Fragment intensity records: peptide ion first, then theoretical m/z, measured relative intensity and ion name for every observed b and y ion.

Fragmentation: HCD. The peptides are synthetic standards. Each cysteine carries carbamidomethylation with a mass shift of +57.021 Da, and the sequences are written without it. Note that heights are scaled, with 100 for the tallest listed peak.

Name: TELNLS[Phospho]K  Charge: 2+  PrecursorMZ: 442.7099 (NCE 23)
147.11, 5 (y1)
231.10, 100 (b2)
314.11, 2 (y2)
344.18, 6 (b3)
427.20, 1 (y3)
458.22, 3 (b4)
541.24, 11 (y4)
654.32, 61 (y5)
783.36, 4 (y6)

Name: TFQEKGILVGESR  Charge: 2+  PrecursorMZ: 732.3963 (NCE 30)
175.12, 8 (y1)
249.12, 17 (b2)
262.15, 25 (y2)
377.18, 21 (b3)
448.22, 29 (y4)
479.79, 8 (y9++)
506.22, 12 (b4)
547.28, 21 (y5)
608.34, 25 (y11++)
660.37, 33 (y6)
681.87, 17 (y12++)
691.34, 8 (b6)
773.45, 12 (y7)
804.43, 8 (b7)
830.47, 100 (y8)
958.57, 42 (y9)
1016.58, 4 (b9)
1087.61, 33 (y10)
1215.67, 17 (y11)

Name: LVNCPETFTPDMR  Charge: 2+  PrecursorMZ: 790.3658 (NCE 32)
175.12, 11 (y1)
213.16, 19 (b2)
306.16, 53 (y2)
327.20, 22 (b3)
487.23, 7 (b4)
518.24, 18 (y4)
547.25, 8 (y9++)
619.29, 14 (y5)
627.27, 4 (y10++)
766.36, 16 (y6)
867.40, 21 (y7)
996.45, 11 (y8)
1093.50, 100 (y9)
1253.53, 11 (y10)
1367.57, 14 (y11)

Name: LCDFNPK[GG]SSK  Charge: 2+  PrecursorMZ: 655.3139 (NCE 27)
147.11, 7 (y1)
234.14, 6 (y2)
274.12, 38 (b2)
321.18, 14 (y3)
389.15, 26 (b3)
536.22, 6 (b4)
563.31, 6 (y4)
598.77, 46 (y9++)
650.26, 9 (b5)
660.37, 73 (y5)
774.41, 31 (y6)
921.48, 27 (y7)
989.45, 5 (b7)
1036.51, 100 (y8)
1196.54, 19 (y9)

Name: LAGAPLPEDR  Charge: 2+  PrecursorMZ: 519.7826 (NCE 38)
175.12, 30 (y1)
185.13, 37 (b2)
242.15, 75 (b3)
290.15, 17 (y2)
313.19, 4 (b4)
363.69, 4 (y6++)
410.24, 1 (b5)
419.19, 1 (y3)
516.24, 56 (y4)
629.33, 7 (y5)
726.38, 100 (y6)
797.42, 3 (y7)
854.44, 39 (y8)
925.47, 14 (y9)